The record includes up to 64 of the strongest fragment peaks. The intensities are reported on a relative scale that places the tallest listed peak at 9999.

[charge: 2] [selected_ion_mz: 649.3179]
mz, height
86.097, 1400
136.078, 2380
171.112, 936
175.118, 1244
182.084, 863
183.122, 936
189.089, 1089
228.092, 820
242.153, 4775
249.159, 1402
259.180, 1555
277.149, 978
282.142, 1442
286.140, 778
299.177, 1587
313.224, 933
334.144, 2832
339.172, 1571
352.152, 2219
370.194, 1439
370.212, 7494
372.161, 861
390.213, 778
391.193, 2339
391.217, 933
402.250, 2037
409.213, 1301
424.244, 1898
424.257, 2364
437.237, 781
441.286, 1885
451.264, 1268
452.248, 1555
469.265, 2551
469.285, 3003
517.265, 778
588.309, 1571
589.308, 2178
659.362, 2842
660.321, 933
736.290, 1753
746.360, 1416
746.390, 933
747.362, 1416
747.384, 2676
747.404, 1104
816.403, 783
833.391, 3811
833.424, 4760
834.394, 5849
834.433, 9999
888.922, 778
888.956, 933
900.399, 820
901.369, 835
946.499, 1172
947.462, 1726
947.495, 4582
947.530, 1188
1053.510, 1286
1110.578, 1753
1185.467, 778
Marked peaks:
175.118 y1
402.250 y3
517.265 y4
588.309 y5
746.390 y7
833.424 y8
946.499 y9
189.089 b2
352.152 b3
334.144 b3-18
86.097 immonium L/I
136.078 immonium Y
Possible peptides:
#1 STYISSAADNIR - 99%
PTMs: none; Mass error: -7.5 ppm; Protein's organism: Homo sapiens

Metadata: The sample derives from Homo sapiens. Digestion was done with trypsin. Note that the instrument was TripleTOF 5600.